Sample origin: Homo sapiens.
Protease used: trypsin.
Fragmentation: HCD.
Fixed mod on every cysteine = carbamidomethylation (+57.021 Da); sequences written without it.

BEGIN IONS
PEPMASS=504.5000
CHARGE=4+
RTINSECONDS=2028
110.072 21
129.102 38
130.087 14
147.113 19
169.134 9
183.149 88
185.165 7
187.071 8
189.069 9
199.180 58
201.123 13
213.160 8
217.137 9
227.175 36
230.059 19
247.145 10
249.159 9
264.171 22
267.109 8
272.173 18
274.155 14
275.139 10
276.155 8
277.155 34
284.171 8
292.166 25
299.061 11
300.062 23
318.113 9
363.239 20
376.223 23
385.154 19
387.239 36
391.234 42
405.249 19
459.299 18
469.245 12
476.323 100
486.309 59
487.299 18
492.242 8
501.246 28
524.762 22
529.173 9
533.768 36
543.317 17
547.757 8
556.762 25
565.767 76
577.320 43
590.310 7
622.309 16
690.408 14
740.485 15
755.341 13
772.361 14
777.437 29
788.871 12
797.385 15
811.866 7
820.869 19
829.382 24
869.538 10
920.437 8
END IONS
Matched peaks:
  147.113 y1
  284.171 y2
  501.246 y8++
  565.767 y9++
  622.309 y10++
  829.382 y14++
  227.175 b2
  772.361 b7
  129.102 y1-H2O
  130.087 y1-NH3
  469.245 y8-CH4SO++
  492.242 y8-H2O++
  533.768 y9-CH4SO++
  556.762 y9-H2O++
  590.310 y10-CH4SO++
  797.385 y14-CH4SO++
  820.869 y14-NH3++
  755.341 b7-NH3
  199.180 a2
  318.113 MGE internal
  110.072 immonium H
Interpretation: LLMGENNLETERM[Oxidation]PSHK, probable, 90%
Mods: oxidation on M13
Elemental formula: C83H139N25O29S2
Monoisotopic mass: 2013.9612 Da
Precursor error: +4.8 ppm
Intensity explained: 35%
From protein: Beta-1,3-galactosyl-O-glycosyl-glycoprotein beta-1,6-N-acetylglucosaminyltransferase (GCNT1, Q02742)
Protein positions: 235-251
Neutral mass: 2013.971 Da
Order not shown by the fragments: G4-N7, T10-S15